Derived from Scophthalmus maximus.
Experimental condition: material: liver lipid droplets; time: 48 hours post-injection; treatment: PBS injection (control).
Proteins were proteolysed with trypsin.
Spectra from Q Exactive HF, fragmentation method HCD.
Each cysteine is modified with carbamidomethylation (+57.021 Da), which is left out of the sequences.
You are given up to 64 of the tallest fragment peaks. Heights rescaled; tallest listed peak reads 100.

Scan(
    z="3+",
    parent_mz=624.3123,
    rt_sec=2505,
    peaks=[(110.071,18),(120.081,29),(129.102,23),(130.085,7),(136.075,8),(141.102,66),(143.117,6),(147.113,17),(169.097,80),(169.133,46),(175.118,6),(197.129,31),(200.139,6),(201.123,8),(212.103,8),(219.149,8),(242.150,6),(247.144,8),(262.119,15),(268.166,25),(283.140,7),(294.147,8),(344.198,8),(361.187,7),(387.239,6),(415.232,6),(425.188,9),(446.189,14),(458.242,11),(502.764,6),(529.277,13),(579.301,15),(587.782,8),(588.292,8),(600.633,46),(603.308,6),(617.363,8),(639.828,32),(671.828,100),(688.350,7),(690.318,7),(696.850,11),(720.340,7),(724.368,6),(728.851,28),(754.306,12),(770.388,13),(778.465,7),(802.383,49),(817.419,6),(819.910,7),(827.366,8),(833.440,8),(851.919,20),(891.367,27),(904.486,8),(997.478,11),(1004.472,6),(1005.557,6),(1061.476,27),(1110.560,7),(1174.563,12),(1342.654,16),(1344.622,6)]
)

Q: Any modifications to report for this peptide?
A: Yes; oxidation on M16.

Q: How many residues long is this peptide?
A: Peptide length = 17 residues.

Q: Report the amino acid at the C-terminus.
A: K = lysine.

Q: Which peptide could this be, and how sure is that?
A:
- APVFNPALGIHEAEMM[Oxidation]K (very likely, 90%)
- APVFNPALGIHEAEM[Oxidation]MK (long shot, 10%)

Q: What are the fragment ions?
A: 110.071: imm. H; 120.081: imm. F; 129.102: y1-H2O; 130.085: y1-NH3; 141.102: a2; 147.113: y1; 169.097: b2; 169.133: int PV-CO; 197.129: int PV; 212.103: int NP; 219.149: int VF-CO; 242.150: int ALG; 247.144: int VF; 262.119: int FN; 268.166: b3; 283.140: int NPA; 294.147: y2; 344.198: int PVF; 361.187: y3-CH4SO; 387.239: a4; 415.232: b4; 425.188: y3; 446.189: y7^2; 458.242: int PVFN; 529.277: b5; 587.782: y10^2; 600.633: y16^3; 639.828: y12-CH4SO^2; 671.828: y12^2; 696.850: y13-CH4SO^2; 720.340: y13-NH3^2; 728.851: y13^2; 754.306: y6; 770.388: y14-CH4SO^2; 802.383: y14^2; 827.366: y7-CH4SO; 851.919: y15^2; 891.367: y7; 997.478: y9-CH4SO; 1061.476: y9; 1110.560: y10-CH4SO; 1174.563: y10; 1342.654: y12